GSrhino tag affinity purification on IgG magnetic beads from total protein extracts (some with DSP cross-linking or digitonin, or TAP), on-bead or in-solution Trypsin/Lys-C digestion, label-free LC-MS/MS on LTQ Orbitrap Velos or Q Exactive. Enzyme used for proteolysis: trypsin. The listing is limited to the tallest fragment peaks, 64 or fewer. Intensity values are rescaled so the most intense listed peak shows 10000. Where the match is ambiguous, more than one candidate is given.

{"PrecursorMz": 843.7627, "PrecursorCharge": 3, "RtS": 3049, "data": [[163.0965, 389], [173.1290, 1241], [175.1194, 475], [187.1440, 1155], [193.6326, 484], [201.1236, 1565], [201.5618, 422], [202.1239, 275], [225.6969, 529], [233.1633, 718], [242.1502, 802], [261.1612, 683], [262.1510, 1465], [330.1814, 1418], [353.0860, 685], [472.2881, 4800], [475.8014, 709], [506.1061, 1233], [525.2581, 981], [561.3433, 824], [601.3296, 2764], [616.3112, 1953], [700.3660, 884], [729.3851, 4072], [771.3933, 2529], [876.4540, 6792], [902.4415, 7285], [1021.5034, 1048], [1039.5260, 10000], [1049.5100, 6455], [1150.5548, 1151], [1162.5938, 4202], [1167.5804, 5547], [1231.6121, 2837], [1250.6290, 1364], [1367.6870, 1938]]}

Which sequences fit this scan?
TIRAEEAMFISLQYFQEPISR
Posterior probability: 0.99

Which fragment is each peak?
175.1194 y1 +R, 262.1510 y2 +S, 472.2881 y4 +PI, 601.3296 y5 +E, 729.3851 y6 +Q, 876.4540 y7 +F, 1039.5260 y8 +Y, 1167.5804 y9 +Q, 1367.6870 y11 +SL, 700.3660 b6, 771.3933 b7 +A, 902.4415 b8 +M, 1049.5100 b9 +F, 525.2581 b9 2+, 1162.5938 b10 +I, 1021.5034 y8-H2O, 1150.5548 y9-NH3, 1231.6121 b11-H2O, 616.3112 b11-H2O 2+, 187.1440 a2, 173.1290 internal IS-CO, 201.1236 internal IS, 233.1633 internal FI-CO, 242.1502 internal LQ, 261.1612 internal FI

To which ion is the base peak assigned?
That peak, m/z 1039.5260, is y8: the last 8 residues (YFQEPISR), charge 1+.

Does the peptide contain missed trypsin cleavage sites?
The count is 1, after R3.

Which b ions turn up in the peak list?
b6, b7, b8, b9 and b10.

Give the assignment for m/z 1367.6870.
The peak at m/z 1367.6870 comes from y11, that is, the last 11 residues (SLQYFQEPISR), charge 1+.